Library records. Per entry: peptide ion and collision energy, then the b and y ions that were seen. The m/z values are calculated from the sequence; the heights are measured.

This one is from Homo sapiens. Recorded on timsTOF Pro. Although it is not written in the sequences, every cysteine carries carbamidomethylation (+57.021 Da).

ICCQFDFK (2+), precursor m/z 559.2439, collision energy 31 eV
274.122,3022 "b(2)"
294.181,7676 "y(2)"
409.208,5933 "y(3)"
556.277,3257 "y(4)"
684.335,7847 "y(5)"
709.280,6514 "b(5)"
824.307,1976 "b(6)"
844.366,5464 "y(6)"
1004.396,10000 "y(7)"

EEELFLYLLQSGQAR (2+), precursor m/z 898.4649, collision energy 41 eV
518.268,10000 "y(5)"
646.327,7168 "y(6)"
648.288,4160 "b(5)"
759.411,7256 "y(7)"
761.372,5220 "b(6)"
872.495,5488 "y(8)"
924.435,4602 "b(7)"
1035.558,6992 "y(9)"
1037.519,3008 "b(8)"
1148.642,5928 "y(10)"
1295.711,5400 "y(11)"

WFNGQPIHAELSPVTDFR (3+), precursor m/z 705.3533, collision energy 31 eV
322.187,3210 "y(2)"
448.198,4055 "b(3)"
636.323,2365 "y(11)(2+)"
637.330,3311 "y(5)"
692.865,845 "y(12)(2+)"
734.383,1554 "y(6)"
741.391,10000 "y(13)(2+)"
821.415,1216 "y(7)"
833.931,3413 "y(15)(2+)"
890.952,3108 "y(16)(2+)"
934.499,1824 "y(8)"
964.487,2603 "y(17)(2+)"
1063.542,2332 "y(9)"
1134.579,946 "y(10)"
1180.553,2568 "b(10)"

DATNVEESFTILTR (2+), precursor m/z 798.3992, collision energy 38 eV
276.167,8877 "y(2)"
402.162,8506 "b(4)"
501.230,7661 "b(5)"
603.382,10000 "y(5)"
750.451,7476 "y(6)"
837.483,5049 "y(7)"
966.525,8130 "y(8)"
1094.464,8970 "b(10)"
1095.568,7383 "y(9)"
1194.636,4111 "y(10)"
1308.679,6821 "y(11)"

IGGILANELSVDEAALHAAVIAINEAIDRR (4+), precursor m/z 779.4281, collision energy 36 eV
228.134,10000 "b(3)"
525.340,3562 "b(6)"
630.368,3972 "y(5)"
768.425,6304 "b(8)"
774.934,7671 "y(14)(2+)"
831.476,6851 "y(15)(2+)"
866.995,3904 "y(16)(2+)"
902.513,8218 "y(17)(2+)"
968.541,6987 "b(10)"
1024.548,4385 "y(19)(2+)"
1074.082,8013 "y(20)(2+)"
1117.598,6162 "y(21)(2+)"
1174.140,5273 "y(22)(2+)"
1178.647,6025 "b(24)(2+)"
1295.683,7671 "y(24)(2+)"
1331.201,1644 "y(25)(2+)"

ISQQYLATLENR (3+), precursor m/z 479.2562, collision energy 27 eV
329.182,6064 "b(3)"
418.204,6265 "y(3)"
531.289,10000 "y(4)"
620.304,5132 "b(5)"
632.336,5200 "y(5)"
703.373,9136 "y(6)"
733.388,5864 "b(6)"
816.457,3333 "y(7)"
979.521,5801 "y(8)"
1107.579,6265 "y(9)"

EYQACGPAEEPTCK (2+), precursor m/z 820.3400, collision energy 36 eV
293.113,1696 "b(2)"
307.143,1036 "y(2)"
408.191,1117 "y(3)"
421.172,4590 "b(3)"
492.209,3472 "b(4)"
505.244,10000 "y(4)"
634.286,4241 "y(5)"
652.240,1979 "b(5)"
709.261,2477 "b(6)"
763.329,1790 "y(6)"
806.314,834 "b(7)"
834.366,1575 "y(7)"
877.351,1198 "b(8)"
931.419,8198 "y(8)"
988.440,6553 "y(9)"
1006.393,848 "b(9)"
1135.436,821 "b(10)"
1148.471,2720 "y(10)"
1219.508,4077 "y(11)"
1232.489,1696 "b(11)"
1333.536,660 "b(12)"
1347.567,983 "y(12)"
1493.567,1225 "b(13)"

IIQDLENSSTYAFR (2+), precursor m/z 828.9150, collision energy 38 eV
322.187,5420 "y(2)"
470.261,10000 "b(4)"
556.288,3240 "y(4)"
657.336,4805 "y(5)"
712.388,3855 "b(6)"
744.367,4973 "y(6)"
826.430,2849 "b(7)"
831.400,2793 "y(7)"
913.463,3521 "b(8)"
945.442,3687 "y(8)"
1074.485,1061 "y(9)"
1101.542,2515 "b(10)"
1187.569,4302 "y(10)"
1302.596,2793 "y(11)"
1430.655,3687 "y(12)"

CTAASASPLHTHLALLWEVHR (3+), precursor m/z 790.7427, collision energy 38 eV
404.160,6597 "b(4)"
674.327,7305 "b(13)(2+)"
726.368,5391 "y(5)"
766.388,6172 "b(15)(2+)"
812.957,8154 "y(13)(2+)"
839.452,6099 "y(6)"
861.484,10000 "y(14)(2+)"
940.518,5391 "y(16)(2+)"
952.536,2340 "y(7)"
980.491,5391 "b(18)(2+)"
984.034,9644 "y(17)(2+)"
1019.553,5107 "y(18)(2+)"
1023.573,638 "y(8)"
1055.071,4963 "y(19)(2+)"
1136.657,5889 "y(9)"
1511.823,4114 "y(12)"

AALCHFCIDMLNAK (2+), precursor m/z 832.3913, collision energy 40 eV
416.196,4895 "b(4)"
445.277,7832 "y(4)"
553.255,3286 "b(5)"
576.317,10000 "y(5)"
691.344,3706 "y(6)"
700.324,2727 "b(6)"
804.428,4475 "y(7)"
860.354,5176 "b(7)"
964.459,5312 "y(8)"
1088.465,4895 "b(9)"
1111.527,3706 "y(9)"
1219.506,4824 "b(10)"
1248.586,1328 "y(10)"
1408.617,4336 "y(11)"

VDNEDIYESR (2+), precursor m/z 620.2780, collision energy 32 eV
391.194,7578 "y(3)"
554.257,9062 "y(4)"
573.215,8594 "b(5)"
667.341,6250 "y(5)"
782.368,2656 "y(6)"
911.411,6484 "y(7)"
978.405,10000 "b(8)"
1025.453,4531 "y(8)"
1140.480,3828 "y(9)"